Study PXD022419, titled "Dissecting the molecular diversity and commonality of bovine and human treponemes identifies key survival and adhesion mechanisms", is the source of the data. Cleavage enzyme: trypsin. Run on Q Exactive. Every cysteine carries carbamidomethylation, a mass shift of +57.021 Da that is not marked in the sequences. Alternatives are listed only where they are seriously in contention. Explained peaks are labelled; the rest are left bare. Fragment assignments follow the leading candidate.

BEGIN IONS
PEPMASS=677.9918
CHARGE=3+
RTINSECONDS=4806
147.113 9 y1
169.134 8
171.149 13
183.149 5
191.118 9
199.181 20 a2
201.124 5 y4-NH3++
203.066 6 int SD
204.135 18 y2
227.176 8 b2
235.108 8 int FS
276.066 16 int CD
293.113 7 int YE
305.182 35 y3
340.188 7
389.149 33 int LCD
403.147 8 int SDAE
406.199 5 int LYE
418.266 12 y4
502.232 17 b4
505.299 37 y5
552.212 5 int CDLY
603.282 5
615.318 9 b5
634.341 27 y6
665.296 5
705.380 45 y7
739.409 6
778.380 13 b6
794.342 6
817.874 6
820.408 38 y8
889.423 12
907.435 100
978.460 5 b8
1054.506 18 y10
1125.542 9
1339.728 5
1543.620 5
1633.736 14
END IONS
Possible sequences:
1. LLCDLYEAFSDAESLTGK, 99%
Modified residues: only the fixed ones
Error: +1.4 ppm
Share of listed intensity explained: 65%
Backbone bonds with an ion: 13 of 17
Residues the ladder does not order: C3-D4, E7-A8, F9-S10